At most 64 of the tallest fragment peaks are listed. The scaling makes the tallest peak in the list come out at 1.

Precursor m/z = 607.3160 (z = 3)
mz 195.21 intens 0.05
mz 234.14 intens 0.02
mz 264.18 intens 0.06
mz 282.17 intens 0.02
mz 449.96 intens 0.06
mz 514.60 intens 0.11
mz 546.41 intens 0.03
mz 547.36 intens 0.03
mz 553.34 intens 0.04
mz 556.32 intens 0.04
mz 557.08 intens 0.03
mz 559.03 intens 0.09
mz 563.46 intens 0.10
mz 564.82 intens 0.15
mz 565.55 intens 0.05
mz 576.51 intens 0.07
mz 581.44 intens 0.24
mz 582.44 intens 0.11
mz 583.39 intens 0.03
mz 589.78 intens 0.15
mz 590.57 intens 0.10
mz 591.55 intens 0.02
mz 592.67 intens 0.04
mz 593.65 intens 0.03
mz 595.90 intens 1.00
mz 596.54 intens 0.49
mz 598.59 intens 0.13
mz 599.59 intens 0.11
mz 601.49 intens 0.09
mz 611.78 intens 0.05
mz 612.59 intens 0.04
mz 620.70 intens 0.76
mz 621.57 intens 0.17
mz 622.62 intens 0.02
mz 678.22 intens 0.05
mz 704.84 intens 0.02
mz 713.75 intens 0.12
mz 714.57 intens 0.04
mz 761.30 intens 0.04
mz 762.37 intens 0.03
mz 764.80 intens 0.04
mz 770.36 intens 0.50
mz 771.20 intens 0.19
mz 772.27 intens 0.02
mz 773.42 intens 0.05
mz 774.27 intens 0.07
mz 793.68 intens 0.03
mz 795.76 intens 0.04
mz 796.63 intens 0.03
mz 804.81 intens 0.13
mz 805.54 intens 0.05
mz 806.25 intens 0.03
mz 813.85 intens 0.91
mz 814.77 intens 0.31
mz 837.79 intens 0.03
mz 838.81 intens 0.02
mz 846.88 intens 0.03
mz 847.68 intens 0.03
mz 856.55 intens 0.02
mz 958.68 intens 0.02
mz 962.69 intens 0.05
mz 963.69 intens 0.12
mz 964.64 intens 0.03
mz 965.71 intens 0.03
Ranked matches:
1. GHSLADPDELRKPEQK 99%
PTMs: none; Molecular formula: C77H126N24O27; Precursor error: +2.1 ppm; Explained intensity: 47%; Bond coverage: 8 of 15; Precursor neutral mass: 1818.926 Da; Residues whose order the peaks leave open: G1-H2, A5-D6, P7-D8, E9-R11, K12-E14
Ions assigned:
y8^2 514.60
y10^2 620.70
y12^2 713.75
y13^2 770.36
y14^2 813.85
b2 195.21
b3 282.17
b6 581.44
b11^2 596.54
b14^2 773.42
b15^3 559.03
b3-18 264.18
prec-18^3 601.49
b6 isotope 582.44

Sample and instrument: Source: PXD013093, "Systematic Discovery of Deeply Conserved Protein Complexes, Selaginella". Organism: Selaginella moellendorffii. Recorded for this sample: run type: fraction series; material: green tissue; extract: native protein extract, size exclusion chromatography; fraction: SEC fraction 23. enzyme=trypsin. The data come from Orbitrap Fusion Lumos. MS2 resolution: low (0.5 m/z tolerance).